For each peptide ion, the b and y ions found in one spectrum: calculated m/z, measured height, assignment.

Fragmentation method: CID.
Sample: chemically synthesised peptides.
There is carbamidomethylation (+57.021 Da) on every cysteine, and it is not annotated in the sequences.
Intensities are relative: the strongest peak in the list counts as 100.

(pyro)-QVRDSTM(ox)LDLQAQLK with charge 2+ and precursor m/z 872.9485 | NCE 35
260.197 | 5.00 "y2"
367.209 | 2.00 "b3"
388.255 | 4.00 "y3"
408.235 | 1.00 "y7(2+)"
409.179 | 2.00 "b7(2+)"
459.293 | 16.00 "y4"
465.721 | 4.00 "b8(2+)"
482.236 | 14.00 "b4"
523.235 | 3.00 "b9(2+)"
569.268 | 10.00 "b5"
579.777 | 7.00 "b10(2+)"
587.351 | 11.00 "y5"
632.334 | 2.00 "y11(2+)"
643.806 | 2.00 "b11(2+)"
670.315 | 11.00 "b6"
679.324 | 25.00 "b12(2+)"
700.435 | 100.00 "y6"
743.354 | 1.00 "b13(2+)"
767.898 | 5.00 "y13(2+)"
799.896 | 13.00 "b14(2+)"
815.462 | 27.00 "y7"
817.351 | 15.00 "b7"
928.546 | 7.00 "y8"
930.435 | 17.00 "b8"
1045.462 | 98.00 "b9"
1075.582 | 6.00 "y9"
1158.546 | 27.00 "b10"
1176.629 | 1.00 "y10"
1263.661 | 16.00 "y11"
1286.604 | 22.00 "b11"
1357.642 | 17.00 "b12"
1378.688 | 6.00 "y12"
1485.700 | 31.01 "b13"
1534.789 | 10.00 "y13"
1598.784 | 18.01 "b14"

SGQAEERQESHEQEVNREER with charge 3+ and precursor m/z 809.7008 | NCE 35
273.119 | 1.00 "b3"
304.162 | 30.00 "y2"
352.178 | 2.00 "y5(2+)"
401.712 | 6.00 "y6(2+)"
433.204 | 3.00 "y3"
466.233 | 1.00 "y7(2+)"
473.199 | 1.00 "b5"
530.263 | 28.00 "y8(2+)"
589.305 | 2.00 "y4"
594.784 | 3.00 "y9(2+)"
602.242 | 2.00 "b6"
620.271 | 5.00 "b11(2+)"
663.313 | 4.00 "y10(2+)"
684.792 | 10.00 "b12(2+)"
706.829 | 36.01 "y11(2+)"
748.822 | 9.00 "b13(2+)"
758.343 | 8.00 "b7"
771.351 | 6.00 "y12(2+)"
802.417 | 2.00 "y6"
813.343 | 2.00 "b14(2+)"
835.380 | 3.00 "y13(2+)"
862.877 | 2.00 "b15(2+)"
886.401 | 4.00 "b8"
913.430 | 5.00 "y14(2+)"
919.899 | 4.00 "b16(2+)"
977.952 | 4.00 "y15(2+)"
997.949 | 9.00 "b17(2+)"
1015.444 | 31.01 "b9"
1042.473 | 6.00 "y16(2+)"
1059.518 | 2.00 "y8"
1062.470 | 100.00 "b18(2+)"
1102.476 | 8.00 "b10"
1126.992 | 52.98 "b19(2+)"
1239.535 | 4.00 "b11"
1368.578 | 15.00 "b12"
1625.679 | 2.00 "b14"

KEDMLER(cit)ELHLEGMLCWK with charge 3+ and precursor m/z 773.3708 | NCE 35
247.115 | 2.00 "y3(2+)"
252.610 | 1.00 "b4(2+)"
258.145 | 2.00 "b2"
303.657 | 1.00 "y4(2+)"
333.192 | 14.00 "y2"
369.177 | 2.00 "y5(2+)"
373.172 | 14.00 "b3"
373.673 | 2.00 "b6(2+)"
452.216 | 1.00 "b7(2+)"
493.223 | 14.00 "y3"
504.212 | 3.00 "b4"
516.737 | 2.00 "b8(2+)"
518.751 | 2.00 "y8(2+)"
573.279 | 3.00 "b9(2+)"
587.281 | 50.00 "y9(2+)"
606.307 | 18.99 "y4"
617.296 | 13.00 "b5"
641.808 | 37.01 "b10(2+)"
643.823 | 85.99 "y10(2+)"
698.350 | 34.01 "b11(2+)"
708.344 | 100.00 "y11(2+)"
737.347 | 9.00 "y5"
746.339 | 29.00 "b6"
762.872 | 62.01 "b12(2+)"
786.887 | 17.00 "y12(2+)"
791.383 | 5.00 "b13(2+)"
794.369 | 64.99 "y6"
851.408 | 16.00 "y13(2+)"
856.903 | 10.00 "b14(2+)"
903.424 | 2.00 "b7"
907.950 | 10.00 "y14(2+)"
913.445 | 14.00 "b15(2+)"
923.411 | 64.01 "y7"
973.470 | 24.00 "y15(2+)"
993.460 | 10.00 "b16(2+)"
1030.984 | 47.00 "y16(2+)"
1032.467 | 28.00 "b8"
1036.495 | 70.02 "y8"
1086.500 | 33.01 "b17(2+)"
1095.505 | 70.02 "y17(2+)"
1145.551 | 18.99 "b9"
1173.554 | 14.00 "y9"
1286.638 | 5.00 "y10"
1415.681 | 11.00 "y11"
1572.766 | 2.00 "y12"